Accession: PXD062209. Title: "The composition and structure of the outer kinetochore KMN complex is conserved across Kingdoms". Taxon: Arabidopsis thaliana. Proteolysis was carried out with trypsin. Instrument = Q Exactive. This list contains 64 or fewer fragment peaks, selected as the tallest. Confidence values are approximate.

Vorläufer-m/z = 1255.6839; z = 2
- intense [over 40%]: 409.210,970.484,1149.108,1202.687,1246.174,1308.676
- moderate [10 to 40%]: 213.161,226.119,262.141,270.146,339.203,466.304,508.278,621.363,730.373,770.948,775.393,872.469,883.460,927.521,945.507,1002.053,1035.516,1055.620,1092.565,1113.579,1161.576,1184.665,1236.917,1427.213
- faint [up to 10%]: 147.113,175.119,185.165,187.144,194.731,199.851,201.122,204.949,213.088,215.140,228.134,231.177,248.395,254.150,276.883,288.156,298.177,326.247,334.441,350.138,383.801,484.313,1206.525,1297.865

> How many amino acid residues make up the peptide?
The peptide has 22 residues.

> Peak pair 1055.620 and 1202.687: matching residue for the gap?
Here the gap is 147.067, a match for phenylalanine (F) with its residue mass of 147.068.

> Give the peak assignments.
y11 (1308.676), b11 (1202.687), y3 (409.210), y8 (970.484), b17^2+ (945.507), y5 (621.363), y4 (508.278), b18^2+ (1002.053), b2 (213.161), b14^2+ (770.948), b11-H2O (1184.665), b5-H2O (466.304), y2 (262.141), b10 (1055.620), b9 (927.521), y7 (883.460), int PQ (226.119), int PQI (339.203), a2 (185.165), int SFD (350.138), b5 (484.313), y1 (147.113), b3 (326.247), int TL (215.140), int TL-CO (187.144)

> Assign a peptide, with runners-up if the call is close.
* LVIGTLSQDKFPQISFDLVFDK (0.99)

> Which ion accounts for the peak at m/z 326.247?
The peak at m/z 326.247 is assigned to b3, which represents the first 3 residues (LVI), charge 1+.

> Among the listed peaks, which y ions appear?
y1, y2, y3, y4, y5, y7, y8 and y11.

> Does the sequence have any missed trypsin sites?
1: after K10.

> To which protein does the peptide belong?
Histone deacetylase HDT2 (HDT2, Q56WH4), residues 52 to 73 (other genes whose proteins hold it: 3).